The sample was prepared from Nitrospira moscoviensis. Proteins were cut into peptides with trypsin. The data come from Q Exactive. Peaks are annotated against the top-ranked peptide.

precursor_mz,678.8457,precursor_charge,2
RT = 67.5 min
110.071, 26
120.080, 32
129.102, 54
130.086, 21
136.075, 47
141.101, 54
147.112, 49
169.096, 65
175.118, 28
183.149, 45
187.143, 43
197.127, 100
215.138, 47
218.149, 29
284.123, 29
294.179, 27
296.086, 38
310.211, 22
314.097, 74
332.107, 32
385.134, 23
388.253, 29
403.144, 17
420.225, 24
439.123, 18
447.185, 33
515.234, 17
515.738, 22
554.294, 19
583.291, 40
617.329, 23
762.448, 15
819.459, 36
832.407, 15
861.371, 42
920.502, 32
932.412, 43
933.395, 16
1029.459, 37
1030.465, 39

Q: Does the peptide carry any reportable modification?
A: Yes, list carbamidomethylation on C9.

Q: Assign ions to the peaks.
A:
y1-H2O 129.102
y1-NH3 130.086
Imm-Y 136.075
y1 147.112
a2 187.143
b2-H2O 197.127
b2 215.138
b3-H2O 310.211
y3 420.225
int DYC[Carbamidomethyl] 439.123
int PAYD 447.185
y8++ 515.234
y8++ isotope 515.738
y4 583.291
y6 861.371
y7 932.412
y8 1029.459
y8 isotope 1030.465

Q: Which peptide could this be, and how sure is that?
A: LTLPAYDYC[Carbamidomethyl]IK
Estimated confidence: very strong
Also possible: none

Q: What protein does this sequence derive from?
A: Glycine--tRNA ligase alpha subunit (glyQ, A0A0K2GF60), residues 231 to 241.

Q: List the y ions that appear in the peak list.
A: y1, y3, y4, y6, y7 and y8.

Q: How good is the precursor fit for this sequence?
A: Error -2.0 ppm vs. calculated m/z 678.8470.

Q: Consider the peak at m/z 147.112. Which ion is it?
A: The peak at m/z 147.112 comes from y1, that is, the last residue (K), charge 1+.